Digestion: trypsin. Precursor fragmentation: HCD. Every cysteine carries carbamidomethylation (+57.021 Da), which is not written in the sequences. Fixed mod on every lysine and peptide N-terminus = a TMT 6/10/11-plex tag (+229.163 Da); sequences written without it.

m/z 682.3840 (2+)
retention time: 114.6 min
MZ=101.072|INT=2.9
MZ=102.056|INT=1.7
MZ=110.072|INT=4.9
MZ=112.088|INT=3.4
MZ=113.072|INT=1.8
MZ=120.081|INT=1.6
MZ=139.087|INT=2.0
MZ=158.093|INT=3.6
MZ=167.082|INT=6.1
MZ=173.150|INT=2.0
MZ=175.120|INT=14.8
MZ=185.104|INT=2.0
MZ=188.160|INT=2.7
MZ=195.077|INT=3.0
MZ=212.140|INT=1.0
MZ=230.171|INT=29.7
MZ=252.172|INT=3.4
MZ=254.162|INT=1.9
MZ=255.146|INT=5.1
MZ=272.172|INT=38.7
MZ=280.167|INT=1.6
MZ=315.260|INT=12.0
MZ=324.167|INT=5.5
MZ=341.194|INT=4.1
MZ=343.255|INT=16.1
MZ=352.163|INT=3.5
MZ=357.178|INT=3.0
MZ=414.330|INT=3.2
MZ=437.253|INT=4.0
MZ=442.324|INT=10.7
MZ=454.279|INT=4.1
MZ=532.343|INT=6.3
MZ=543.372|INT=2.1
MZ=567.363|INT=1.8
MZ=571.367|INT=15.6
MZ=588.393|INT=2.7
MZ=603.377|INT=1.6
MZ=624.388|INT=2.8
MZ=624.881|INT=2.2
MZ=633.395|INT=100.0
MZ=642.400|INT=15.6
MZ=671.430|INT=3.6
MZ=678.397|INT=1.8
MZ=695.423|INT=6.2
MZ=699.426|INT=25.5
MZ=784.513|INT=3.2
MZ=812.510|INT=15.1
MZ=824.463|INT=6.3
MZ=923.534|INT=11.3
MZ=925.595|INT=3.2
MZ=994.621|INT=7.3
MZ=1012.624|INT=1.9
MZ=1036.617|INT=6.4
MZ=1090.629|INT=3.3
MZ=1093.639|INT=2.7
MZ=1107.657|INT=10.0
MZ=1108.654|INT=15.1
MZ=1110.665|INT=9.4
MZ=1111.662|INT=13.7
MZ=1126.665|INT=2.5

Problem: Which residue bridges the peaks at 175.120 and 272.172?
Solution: That is a gap of 97.052, so it matches proline (P) (residue mass 97.053).

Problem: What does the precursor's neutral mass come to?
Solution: From (m/z − 1.00728) × 2 we get 1362.753 Da.

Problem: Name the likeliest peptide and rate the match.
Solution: LVEQLLS(ph)PR (0.99)

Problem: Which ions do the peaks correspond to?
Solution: y1 at 175.120, y2 at 272.172, b1 at 343.255, b2 at 442.324, b3 at 571.367, b4 at 699.426, b5 at 812.510, b6 at 925.595, y1-NH3 at 158.093, y2-H2O at 254.162, y2-NH3 at 255.146, y3-H3PO4 at 341.194, y4-H3PO4 at 454.279, y5-H3PO4 at 567.363, y5-H2O(2+) at 324.167, y6-H3PO4 at 695.423, y7-H3PO4 at 824.463, y8-H3PO4 at 923.534, b7-H3PO4 at 994.621, a1 at 315.260, a2 at 414.330, a3 at 543.372, a4 at 671.430, a5 at 784.513, prec-H3PO4(2+) at 633.395, VEQ internal at 357.178, immonium Q at 101.072, immonium E at 102.056, immonium R-NH3 at 112.088, cleaved tag at 230.171